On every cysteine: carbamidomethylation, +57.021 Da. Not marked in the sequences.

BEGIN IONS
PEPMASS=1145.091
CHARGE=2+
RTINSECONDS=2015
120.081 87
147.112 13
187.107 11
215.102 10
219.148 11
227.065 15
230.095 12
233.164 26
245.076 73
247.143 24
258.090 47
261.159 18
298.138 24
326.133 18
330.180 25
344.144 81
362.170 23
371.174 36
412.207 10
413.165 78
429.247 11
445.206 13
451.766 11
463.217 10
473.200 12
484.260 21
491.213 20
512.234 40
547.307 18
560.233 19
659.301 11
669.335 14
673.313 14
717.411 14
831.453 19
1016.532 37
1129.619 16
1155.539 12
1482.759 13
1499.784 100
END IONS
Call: EDVFLSVPCILGQNGISDVVK [confident]
Mods: only the fixed ones
Monoisotopic mass: 2288.1722 Da
Precursor neutral mass: 2288.167 Da
Residues the ladder does not order: E1-D2, L5-V7, P8-I10, G12-Q13, G15-I16, S17-V20
Assignments: 120.081 -> Imm-F; 147.112 -> y1; 187.107 -> int SV; 215.102 -> int DV; 219.148 -> int VF-28; 227.065 -> b2-18; 230.095 -> int PC-28; 233.164 -> int FL-28; 245.076 -> b2; 247.143 -> int VF; 258.090 -> int PC; 261.159 -> int FL; 326.133 -> b3-18; 344.144 -> b3; 362.170 -> int DVF; 371.174 -> int PCI; 463.217 -> a4; 473.200 -> b4-18; 484.260 -> int PCIL; 491.213 -> b4; 547.307 -> y5; 669.335 -> int PCILGQ; 673.313 -> b6-18; 717.411 -> y7; 831.453 -> y8; 1016.532 -> y10; 1129.619 -> y11; 1482.759 -> y14-17; 1499.784 -> y14

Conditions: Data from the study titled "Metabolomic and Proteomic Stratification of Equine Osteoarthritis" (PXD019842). The sample analysed here came from Equus caballus. The enzyme used for digestion was trypsin. Mass spectrometer: Q Exactive.